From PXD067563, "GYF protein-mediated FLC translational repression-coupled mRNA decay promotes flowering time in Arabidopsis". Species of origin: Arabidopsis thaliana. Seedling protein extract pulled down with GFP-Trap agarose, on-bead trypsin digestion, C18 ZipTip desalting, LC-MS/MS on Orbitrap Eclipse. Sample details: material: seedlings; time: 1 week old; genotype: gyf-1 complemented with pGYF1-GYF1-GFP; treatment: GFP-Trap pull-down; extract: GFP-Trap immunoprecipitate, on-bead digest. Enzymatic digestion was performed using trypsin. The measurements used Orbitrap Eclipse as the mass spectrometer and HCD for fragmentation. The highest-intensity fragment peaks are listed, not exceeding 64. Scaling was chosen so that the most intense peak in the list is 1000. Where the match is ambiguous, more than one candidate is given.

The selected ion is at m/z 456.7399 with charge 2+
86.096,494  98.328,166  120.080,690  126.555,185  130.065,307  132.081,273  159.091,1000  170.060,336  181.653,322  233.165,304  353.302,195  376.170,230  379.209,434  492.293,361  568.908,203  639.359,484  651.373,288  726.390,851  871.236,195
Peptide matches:
- WSFLFGR	99%
Modified residues: none
Mass error: -0.1 ppm
Share of listed intensity explained: 59%
Bond coverage: 4 of 6
Observed mass: 911.465 Da
Ions assigned:
86.096,494 [immonium L/I]  98.328,166 [none]  120.080,690 [immonium F]  126.555,185 [none]  130.065,307 [none]  132.081,273 [none]  159.091,1000 [immonium W]  170.060,336 [none]  181.653,322 [none]  233.165,304 [none]  353.302,195 [none]  376.170,230 [none]  379.209,434 [y3]  492.293,361 [y4]  568.908,203 [none]  639.359,484 [y5]  651.373,288 [none]  726.390,851 [y6]  871.236,195 [none]